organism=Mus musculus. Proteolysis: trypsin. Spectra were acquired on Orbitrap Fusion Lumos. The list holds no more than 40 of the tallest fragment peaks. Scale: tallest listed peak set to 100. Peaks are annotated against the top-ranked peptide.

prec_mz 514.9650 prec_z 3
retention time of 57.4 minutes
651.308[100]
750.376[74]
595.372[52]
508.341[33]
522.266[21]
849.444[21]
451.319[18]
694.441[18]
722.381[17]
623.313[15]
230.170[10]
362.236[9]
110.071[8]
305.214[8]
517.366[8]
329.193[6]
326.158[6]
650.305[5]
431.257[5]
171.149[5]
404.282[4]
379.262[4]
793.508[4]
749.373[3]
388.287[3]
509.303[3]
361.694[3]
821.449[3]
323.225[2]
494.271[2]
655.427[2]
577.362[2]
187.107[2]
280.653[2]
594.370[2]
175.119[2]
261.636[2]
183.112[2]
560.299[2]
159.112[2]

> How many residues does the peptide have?
9 residues in total.

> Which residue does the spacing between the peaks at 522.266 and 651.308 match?
Taking the difference yields 129.042, in agreement with glutamate (E), residue mass 129.043.

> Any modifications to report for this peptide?
Yes, the peptide has a TMTpro tag on the N-terminus, carbamidomethylation on C2 and a TMTpro tag on K9.

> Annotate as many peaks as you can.
y1 (451.32); y2 (508.34); y3 (595.37); y4 (694.44); y5 (793.51); b1 (362.24); b2 (522.27); b3 (651.31); b4 (750.38); b5 (849.44); y3-H2O (577.36); a2 (494.27); a3 (623.31); a4 (722.38); a5 (821.45); VS-CO internal (159.11); VS internal (187.11); cleaved tag (305.21)

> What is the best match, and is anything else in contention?
#1 [+304.2071]-GC[+57.0215]EVVVSGK[+304.2071] (prob. 99%)

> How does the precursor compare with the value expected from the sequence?
The deviation from the calculated m/z of 514.9650 is -0.1 ppm.

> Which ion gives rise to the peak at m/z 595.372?
The peak at m/z 595.372 belongs to y3, i.e. the last 3 residues (SGK), charge 1+.

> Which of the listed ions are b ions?
b1, b2, b3, b4 and b5.